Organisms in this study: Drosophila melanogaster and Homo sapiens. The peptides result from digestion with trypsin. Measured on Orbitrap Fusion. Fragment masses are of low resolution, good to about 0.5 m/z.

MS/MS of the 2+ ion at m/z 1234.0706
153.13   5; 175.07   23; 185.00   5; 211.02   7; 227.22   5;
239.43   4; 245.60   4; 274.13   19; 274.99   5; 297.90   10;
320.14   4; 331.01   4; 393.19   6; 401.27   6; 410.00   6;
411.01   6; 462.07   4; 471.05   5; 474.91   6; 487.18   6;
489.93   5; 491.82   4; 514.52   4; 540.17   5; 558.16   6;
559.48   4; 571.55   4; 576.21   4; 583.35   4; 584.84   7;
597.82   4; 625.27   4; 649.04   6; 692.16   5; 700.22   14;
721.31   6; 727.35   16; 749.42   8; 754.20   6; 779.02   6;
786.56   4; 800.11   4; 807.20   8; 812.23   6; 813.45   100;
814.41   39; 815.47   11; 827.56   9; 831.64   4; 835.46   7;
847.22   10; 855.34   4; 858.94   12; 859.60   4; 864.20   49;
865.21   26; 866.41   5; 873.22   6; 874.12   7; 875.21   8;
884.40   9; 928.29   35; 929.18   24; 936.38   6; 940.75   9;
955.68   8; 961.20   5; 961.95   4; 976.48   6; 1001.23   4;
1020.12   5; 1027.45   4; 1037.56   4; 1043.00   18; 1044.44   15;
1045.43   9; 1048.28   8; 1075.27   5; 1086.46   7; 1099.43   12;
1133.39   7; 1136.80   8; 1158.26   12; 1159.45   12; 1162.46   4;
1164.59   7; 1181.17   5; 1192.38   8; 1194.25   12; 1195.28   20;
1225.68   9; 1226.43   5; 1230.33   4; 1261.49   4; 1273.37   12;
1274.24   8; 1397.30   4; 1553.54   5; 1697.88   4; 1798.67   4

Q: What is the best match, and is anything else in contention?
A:
#1 RVHNIEDNTDDDDDLPLSEVR, high, 99%

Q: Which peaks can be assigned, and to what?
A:
175.07 → y1
274.13 → y2
393.19 → b3
700.22 → y6
721.31 → a6
813.45 → y7
814.41 → y7 M+1
827.56 → b14^2
847.22 → b7-NH3
864.20 → b7
865.21 → b7 M+1
884.40 → b15^2
928.29 → y8
929.18 → y8 M+1
961.20 → b8-NH3
1158.26 → y10
1194.25 → b10
1225.68 → p-NH3^2
1273.37 → y11
1274.24 → y11 M+1

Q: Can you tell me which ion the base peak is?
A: The peak at m/z 813.45 is assigned to y7, which represents the last 7 residues (LPLSEVR), charge 1+.

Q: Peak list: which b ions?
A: b3, b7, b10, b14 and b15.